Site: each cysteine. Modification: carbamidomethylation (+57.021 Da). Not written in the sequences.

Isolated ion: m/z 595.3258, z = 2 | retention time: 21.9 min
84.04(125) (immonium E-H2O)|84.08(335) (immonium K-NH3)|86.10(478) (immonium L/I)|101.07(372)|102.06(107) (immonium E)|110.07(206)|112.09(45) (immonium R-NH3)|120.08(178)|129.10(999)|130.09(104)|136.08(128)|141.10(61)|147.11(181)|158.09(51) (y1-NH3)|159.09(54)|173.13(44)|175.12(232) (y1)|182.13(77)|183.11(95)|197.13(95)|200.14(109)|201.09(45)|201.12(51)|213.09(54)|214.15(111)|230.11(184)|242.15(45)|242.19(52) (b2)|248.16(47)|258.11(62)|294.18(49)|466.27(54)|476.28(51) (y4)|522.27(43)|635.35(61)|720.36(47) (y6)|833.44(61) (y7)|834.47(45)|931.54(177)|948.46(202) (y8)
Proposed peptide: LKDLEDSTLR 98%
Modified residues: none | Molecular formula: C50H88N14O19 | Mass error: +1.7 ppm | Matched intensity: 32% | Organism: Homo sapiens | Measured neutral mass: 1188.637 Da

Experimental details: The biological material was derived from Homo sapiens. The sample: strain: SW1710; material: cultured cells; genotype: HDAC5 overexpression (lentiviral); health: urothelial carcinoma; medium: DMEM GlutaMAX with 10% fetal calf serum. The proteins were cleaved with trypsin. Acquisition: HCD on Q Exactive.